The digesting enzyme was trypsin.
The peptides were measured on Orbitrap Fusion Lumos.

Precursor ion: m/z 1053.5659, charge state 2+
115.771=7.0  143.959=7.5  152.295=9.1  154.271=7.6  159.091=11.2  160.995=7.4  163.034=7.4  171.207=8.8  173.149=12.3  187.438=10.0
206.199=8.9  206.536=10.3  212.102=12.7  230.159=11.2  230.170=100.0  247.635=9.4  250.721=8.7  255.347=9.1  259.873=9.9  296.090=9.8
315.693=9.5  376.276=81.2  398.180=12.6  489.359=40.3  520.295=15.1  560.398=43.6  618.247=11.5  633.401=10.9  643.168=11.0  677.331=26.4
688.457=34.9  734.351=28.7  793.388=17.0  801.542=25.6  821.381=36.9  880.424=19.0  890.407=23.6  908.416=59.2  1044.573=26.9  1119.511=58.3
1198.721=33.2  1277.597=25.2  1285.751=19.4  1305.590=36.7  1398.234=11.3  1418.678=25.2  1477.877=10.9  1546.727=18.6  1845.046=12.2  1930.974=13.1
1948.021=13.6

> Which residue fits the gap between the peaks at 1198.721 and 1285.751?
The gap amounts to 87.030; the matching residue is serine (S) at residue mass 87.032.

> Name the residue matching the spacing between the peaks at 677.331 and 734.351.
Delta = 57.020; match: glycine (G) (residue mass 57.021).

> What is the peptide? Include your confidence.
(tmt)-SSGSEGSSPNWLQALK(tmt), firm

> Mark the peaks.
159.091	immonium W
212.102	PN internal
230.170	cleaved tag
376.276	y1
398.180	PNW internal
489.359	y2
560.398	y3
677.331	b5
688.457	y4
734.351	b6
793.388	a7
801.542	y5
821.381	b7
880.424	a8
890.407	b8-H2O
908.416	b8
1119.511	b10
1198.721	y8
1277.597	a11
1285.751	y9
1305.590	b11
1418.678	b12
1546.727	b13

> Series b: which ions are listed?
b5, b6, b7, b8, b10, b11, b12 and b13.